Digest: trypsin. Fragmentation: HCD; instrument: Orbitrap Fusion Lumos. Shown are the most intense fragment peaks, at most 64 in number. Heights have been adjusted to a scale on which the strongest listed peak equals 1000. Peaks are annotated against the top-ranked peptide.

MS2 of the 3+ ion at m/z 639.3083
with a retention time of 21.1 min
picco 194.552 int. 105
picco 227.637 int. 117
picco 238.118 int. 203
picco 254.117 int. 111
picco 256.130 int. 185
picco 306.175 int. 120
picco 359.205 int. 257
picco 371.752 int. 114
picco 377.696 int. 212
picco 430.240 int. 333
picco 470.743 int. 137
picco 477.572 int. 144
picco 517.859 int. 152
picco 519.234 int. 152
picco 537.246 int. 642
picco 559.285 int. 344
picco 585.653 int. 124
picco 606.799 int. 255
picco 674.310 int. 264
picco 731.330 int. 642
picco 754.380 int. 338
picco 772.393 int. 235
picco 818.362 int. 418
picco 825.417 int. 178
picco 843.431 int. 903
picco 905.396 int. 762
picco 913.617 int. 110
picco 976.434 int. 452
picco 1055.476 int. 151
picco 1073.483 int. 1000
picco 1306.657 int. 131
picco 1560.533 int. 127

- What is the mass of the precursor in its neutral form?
  Taking the proton mass 1.00728 off the m/z and then multiplying by 3 gives 1914.903 Da.

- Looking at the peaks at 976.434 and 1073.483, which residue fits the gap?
  With a residue mass of 97.053, proline (P) matches the gap of 97.049.

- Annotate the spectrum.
  359.205: y3, 430.240: y4, 559.285: y5, 674.310: y6, 731.330: y7, 818.362: y8, 905.396: y9, 976.434: y10, 1073.483: y11, 537.246: y11++, 772.393: b7, 843.431: b8, 470.743: b9++, 1055.476: y11-H2O, 754.380: b7-H2O, 377.696: b7-H2O++, 825.417: b8-H2O, 238.118: internal SAP-H2O, 256.130: internal SAP

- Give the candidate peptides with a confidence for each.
  KLQNSNSAPASSGDEAPSR (0.99)

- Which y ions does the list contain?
  y3, y4, y5, y6, y7, y8, y9, y10 and y11.

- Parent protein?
  Serine/threonine-protein kinase MEC1 (CTHT_0014570, G0S1R8, Chaetomium thermophilum), residues 208 to 226.